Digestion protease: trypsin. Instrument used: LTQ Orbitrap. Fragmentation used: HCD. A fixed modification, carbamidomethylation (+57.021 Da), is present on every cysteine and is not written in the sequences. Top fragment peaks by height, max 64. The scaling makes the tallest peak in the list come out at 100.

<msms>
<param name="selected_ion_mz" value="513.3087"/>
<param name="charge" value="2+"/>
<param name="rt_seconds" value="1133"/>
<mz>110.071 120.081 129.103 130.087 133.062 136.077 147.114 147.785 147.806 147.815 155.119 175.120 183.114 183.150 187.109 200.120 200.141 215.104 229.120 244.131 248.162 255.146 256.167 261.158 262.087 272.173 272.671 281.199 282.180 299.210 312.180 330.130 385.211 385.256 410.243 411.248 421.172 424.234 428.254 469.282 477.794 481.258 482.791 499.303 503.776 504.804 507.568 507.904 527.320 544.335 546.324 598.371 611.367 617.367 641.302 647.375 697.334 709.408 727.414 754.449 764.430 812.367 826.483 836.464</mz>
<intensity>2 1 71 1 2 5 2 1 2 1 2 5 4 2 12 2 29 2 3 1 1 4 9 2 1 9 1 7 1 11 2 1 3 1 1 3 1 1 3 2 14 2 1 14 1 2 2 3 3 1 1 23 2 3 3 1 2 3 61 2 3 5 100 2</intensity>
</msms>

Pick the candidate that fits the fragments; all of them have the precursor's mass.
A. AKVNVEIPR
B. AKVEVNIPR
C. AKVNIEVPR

B, that is, AKVEVNIPR. b and y ions matched: 9 for A, 13 for B and 8 for C.

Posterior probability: 0.99
Assigned peaks:
ion	m/z
y1 +R	175.120
y2 +P	272.173
y3 +I	385.256
y4 +N	499.303
y5 +V	598.371
y6 +E	727.414
y7 +V	826.483
y8++ +K	477.794
b2 +AK	200.141
b3 +V	299.210
b4 +E	428.254
b5 +V	527.320
b7 +NI	754.449
y2-NH3	255.146
y6-H2O	709.408
y8-NH3++	469.282
b2-NH3	183.114
b3-H2O	281.199
b3-NH3	282.180
b4-H2O	410.243
b6-H2O++	312.180
internal VE	229.120